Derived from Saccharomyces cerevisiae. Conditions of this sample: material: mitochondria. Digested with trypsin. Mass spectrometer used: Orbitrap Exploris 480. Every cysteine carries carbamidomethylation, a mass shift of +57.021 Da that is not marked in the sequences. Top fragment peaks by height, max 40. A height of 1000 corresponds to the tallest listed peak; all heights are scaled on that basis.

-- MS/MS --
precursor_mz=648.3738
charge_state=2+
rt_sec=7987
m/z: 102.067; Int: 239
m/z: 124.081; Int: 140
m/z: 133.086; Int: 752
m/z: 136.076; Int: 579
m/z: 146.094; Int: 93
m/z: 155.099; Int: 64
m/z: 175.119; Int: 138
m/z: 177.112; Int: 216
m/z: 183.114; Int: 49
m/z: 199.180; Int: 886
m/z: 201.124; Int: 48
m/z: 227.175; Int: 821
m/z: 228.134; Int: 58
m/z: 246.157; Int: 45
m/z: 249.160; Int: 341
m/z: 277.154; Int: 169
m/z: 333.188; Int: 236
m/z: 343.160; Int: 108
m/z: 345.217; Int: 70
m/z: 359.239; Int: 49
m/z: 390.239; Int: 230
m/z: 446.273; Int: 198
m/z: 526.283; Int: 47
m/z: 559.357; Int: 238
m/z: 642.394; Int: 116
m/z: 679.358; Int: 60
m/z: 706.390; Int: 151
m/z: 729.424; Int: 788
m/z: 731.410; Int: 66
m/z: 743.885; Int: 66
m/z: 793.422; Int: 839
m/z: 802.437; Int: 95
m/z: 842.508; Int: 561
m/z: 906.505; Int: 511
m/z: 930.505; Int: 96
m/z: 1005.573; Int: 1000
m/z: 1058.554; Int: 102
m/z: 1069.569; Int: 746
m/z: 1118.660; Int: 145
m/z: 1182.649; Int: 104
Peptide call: ILYLSM[Oxidation]ILSAR
Estimated confidence: near certain
Calculated mass: 1294.7319 Da
Precursor mass error: +0.9 ppm
Share of listed intensity explained: 80%
Bonds covered: 10 of 10
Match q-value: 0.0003
Protein: Rotenone-insensitive NADH-ubiquinone oxidoreductase, mitochondrial (NDI1, P32340)
Protein's organism: Saccharomyces cerevisiae
Residues the ladder does not order: none
Assigned peaks: 175.12 [y1], 246.16 [y2], 333.19 [y3], 446.27 [y4], 559.36 [y5], 706.39 [y6], 793.42 [y7], 906.51 [y8], 1069.57 [y9], 1182.65 [y10], 227.18 [b2], 390.24 [b3], 642.39 [y6-64], 729.42 [y7-64], 842.51 [y8-64], 1005.57 [y9-64], 526.28 [y9-18^2], 1118.66 [y10-64], 199.18 [a2], 183.11 [int(LS-18)], 201.12 [int(LS)], 249.16 [int(LY-28)], 277.15 [int(LY)], 136.08 [Y immonium]